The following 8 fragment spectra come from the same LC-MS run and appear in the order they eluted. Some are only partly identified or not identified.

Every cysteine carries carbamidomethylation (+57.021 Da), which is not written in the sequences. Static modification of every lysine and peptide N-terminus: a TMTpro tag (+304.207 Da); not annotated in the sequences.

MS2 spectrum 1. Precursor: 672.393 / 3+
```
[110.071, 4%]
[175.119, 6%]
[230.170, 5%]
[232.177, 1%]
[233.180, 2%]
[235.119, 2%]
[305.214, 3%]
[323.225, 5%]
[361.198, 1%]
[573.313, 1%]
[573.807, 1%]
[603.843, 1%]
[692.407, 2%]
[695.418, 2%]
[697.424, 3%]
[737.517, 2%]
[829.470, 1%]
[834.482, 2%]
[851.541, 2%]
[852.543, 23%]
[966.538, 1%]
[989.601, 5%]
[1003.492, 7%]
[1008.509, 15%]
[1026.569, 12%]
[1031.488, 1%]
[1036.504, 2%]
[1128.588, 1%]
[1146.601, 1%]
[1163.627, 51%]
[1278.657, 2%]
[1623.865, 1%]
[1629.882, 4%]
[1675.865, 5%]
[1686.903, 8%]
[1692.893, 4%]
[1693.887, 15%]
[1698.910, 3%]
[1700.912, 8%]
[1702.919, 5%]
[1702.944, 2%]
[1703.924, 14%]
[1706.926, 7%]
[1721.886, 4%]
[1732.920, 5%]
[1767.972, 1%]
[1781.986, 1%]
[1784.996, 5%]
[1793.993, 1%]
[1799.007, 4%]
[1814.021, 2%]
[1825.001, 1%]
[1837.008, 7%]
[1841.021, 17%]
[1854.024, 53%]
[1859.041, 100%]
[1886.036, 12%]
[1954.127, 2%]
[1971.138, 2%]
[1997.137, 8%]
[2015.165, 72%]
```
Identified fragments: 2015.17 -> p, 175.12 -> y(1), 305.21 -> cleaved tag, 1278.66 -> y(12), 737.52 -> b(1), 361.20 -> y(7)++
Ranking:
1. KSWRGAGTLSSTR	0.25

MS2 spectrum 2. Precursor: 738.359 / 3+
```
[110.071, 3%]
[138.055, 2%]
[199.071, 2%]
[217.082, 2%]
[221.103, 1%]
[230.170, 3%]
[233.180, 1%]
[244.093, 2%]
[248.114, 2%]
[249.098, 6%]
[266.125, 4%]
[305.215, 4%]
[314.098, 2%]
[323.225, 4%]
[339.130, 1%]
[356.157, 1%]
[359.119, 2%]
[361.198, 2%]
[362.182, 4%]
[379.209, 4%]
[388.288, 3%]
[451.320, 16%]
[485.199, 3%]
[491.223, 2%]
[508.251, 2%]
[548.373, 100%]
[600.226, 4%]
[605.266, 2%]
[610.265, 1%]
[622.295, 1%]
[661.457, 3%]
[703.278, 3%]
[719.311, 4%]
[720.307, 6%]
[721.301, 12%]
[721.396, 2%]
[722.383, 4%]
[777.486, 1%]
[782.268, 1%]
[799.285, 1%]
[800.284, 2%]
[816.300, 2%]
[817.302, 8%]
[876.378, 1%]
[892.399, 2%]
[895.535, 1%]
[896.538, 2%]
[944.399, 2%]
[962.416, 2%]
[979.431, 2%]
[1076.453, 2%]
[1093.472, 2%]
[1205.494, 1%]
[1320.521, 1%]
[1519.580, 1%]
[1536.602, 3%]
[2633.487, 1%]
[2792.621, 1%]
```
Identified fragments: no assignments
Ranking: not identified

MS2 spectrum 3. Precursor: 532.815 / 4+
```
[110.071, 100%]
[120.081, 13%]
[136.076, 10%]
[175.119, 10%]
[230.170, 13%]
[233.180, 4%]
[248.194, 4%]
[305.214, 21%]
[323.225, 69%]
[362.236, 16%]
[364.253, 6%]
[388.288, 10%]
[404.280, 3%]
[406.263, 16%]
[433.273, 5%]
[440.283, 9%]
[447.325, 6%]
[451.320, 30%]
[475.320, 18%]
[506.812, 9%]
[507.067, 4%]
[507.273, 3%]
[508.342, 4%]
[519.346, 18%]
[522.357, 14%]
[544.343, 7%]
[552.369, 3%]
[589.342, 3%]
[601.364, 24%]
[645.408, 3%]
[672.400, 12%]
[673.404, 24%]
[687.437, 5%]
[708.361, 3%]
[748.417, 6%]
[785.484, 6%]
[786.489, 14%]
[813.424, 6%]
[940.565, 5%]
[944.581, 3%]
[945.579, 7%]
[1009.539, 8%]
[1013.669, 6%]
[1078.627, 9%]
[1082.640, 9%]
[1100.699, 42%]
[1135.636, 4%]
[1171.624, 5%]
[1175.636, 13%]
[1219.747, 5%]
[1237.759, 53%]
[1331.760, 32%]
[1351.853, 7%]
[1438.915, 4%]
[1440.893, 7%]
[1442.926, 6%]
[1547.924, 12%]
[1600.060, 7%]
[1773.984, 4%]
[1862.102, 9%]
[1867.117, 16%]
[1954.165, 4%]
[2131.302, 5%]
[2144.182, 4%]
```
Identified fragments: no assignments
Ranking: no peptide assigned

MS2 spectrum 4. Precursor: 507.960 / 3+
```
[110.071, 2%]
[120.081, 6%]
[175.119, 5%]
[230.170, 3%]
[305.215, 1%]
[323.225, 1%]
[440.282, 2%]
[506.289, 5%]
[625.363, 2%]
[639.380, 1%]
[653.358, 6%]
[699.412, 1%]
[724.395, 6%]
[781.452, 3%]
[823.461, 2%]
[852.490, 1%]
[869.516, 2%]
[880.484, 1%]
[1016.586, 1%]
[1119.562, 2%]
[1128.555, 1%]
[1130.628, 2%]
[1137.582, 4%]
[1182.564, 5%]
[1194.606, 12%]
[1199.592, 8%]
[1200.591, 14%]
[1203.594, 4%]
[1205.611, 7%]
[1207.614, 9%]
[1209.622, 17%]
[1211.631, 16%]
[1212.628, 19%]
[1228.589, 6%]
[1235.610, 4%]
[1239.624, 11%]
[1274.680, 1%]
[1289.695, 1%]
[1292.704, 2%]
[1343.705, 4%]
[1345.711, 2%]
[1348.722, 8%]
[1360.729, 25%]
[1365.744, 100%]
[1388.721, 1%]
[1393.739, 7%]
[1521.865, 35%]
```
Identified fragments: no assignments
Ranking: no confident match

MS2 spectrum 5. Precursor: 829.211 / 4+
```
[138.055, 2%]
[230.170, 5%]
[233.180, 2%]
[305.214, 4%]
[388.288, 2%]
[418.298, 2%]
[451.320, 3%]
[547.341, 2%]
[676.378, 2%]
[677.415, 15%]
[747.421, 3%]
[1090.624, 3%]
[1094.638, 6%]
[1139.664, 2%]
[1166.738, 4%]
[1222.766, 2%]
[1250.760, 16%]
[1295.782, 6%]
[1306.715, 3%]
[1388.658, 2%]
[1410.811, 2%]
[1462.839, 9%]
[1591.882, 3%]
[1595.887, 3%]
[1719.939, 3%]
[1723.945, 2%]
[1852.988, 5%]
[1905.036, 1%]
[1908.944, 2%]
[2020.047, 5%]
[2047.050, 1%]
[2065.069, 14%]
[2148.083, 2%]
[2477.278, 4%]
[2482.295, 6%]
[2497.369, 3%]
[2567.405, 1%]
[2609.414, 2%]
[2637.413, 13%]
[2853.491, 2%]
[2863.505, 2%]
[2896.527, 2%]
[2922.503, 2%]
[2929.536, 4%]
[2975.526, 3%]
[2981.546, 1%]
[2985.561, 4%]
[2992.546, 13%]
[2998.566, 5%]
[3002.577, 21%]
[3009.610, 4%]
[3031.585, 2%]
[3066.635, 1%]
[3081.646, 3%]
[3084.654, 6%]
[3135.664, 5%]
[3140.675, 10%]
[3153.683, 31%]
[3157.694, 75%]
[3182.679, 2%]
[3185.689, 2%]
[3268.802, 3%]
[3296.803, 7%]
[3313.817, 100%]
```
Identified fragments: no assignments
Ranking: unassigned

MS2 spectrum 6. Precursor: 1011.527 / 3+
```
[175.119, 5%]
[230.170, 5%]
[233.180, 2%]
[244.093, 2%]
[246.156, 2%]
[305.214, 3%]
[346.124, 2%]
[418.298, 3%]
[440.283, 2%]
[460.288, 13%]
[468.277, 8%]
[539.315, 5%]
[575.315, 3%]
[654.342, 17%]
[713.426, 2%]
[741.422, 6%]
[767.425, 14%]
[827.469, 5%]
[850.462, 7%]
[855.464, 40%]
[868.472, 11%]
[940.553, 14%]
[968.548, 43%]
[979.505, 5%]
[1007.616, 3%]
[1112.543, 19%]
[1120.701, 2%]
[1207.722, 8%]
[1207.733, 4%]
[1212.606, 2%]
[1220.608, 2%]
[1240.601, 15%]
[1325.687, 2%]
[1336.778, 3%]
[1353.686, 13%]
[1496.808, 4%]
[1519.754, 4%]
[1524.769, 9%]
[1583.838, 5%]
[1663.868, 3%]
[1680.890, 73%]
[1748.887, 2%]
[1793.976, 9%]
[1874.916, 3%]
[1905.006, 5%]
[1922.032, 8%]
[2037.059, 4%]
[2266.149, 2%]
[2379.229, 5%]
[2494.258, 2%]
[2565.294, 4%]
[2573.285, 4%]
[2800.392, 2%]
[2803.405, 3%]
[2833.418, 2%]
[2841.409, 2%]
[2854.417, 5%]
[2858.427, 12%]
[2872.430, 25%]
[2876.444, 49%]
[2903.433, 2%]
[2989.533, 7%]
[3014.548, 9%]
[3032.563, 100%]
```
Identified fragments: no assignments
Ranking: none found

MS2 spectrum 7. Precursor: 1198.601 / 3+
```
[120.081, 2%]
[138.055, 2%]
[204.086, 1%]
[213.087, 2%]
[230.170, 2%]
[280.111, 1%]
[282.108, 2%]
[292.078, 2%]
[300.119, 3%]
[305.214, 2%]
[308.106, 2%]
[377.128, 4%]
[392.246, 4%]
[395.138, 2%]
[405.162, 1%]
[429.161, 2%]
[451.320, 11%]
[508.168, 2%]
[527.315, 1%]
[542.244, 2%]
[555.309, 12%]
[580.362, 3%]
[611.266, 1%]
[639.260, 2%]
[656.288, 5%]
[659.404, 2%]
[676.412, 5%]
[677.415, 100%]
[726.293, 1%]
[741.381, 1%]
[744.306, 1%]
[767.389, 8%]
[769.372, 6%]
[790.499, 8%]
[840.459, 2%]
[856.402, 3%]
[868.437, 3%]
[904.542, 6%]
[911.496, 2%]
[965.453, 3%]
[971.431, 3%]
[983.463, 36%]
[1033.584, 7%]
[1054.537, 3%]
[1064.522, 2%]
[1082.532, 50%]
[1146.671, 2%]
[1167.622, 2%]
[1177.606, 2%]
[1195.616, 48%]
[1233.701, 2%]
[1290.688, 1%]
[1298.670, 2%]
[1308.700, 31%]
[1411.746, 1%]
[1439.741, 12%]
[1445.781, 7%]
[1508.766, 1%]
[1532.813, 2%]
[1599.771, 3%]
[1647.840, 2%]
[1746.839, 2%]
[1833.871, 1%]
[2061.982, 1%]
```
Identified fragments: no assignments
Ranking: unassigned

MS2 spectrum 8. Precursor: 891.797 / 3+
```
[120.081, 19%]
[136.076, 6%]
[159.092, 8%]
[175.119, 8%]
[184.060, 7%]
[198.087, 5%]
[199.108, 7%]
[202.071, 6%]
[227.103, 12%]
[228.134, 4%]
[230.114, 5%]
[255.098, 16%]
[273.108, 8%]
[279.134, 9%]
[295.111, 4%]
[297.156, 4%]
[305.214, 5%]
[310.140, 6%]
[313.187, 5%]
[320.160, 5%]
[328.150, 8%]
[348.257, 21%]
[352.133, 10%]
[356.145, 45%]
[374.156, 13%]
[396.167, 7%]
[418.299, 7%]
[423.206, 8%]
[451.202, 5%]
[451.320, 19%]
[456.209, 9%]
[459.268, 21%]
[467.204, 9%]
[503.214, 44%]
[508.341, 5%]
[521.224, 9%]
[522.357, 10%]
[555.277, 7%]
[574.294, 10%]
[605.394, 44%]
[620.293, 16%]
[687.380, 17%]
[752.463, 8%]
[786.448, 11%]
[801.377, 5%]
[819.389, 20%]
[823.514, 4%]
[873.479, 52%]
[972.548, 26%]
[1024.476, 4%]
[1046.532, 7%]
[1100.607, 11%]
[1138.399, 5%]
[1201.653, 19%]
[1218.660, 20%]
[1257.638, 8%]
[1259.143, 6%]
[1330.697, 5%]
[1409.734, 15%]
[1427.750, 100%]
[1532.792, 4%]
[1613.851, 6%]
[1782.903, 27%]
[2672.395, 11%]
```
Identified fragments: 873.48 -> b(5)-CH4SO, 348.26 -> a(1), 819.39 -> y(9), 574.29 -> y(6), 279.13 -> y(6)-NH3++, 175.12 -> y(1), 801.38 -> y(9)-H2O, 305.21 -> cleaved tag
Ranking:
1. AEERM[Oxidation]EEGGKLASSAGAAER	0.60

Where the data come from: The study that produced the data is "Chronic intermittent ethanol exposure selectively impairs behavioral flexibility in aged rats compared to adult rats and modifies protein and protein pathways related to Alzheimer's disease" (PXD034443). Source species: Rattus norvegicus. Sample details: material: hippocampus; time: young adult (8 weeks old at start); tmt mix: ethanol gavage and water gavage rats; fraction: 21. Proteins were digested with trypsin. Data were collected on Q Exactive HF.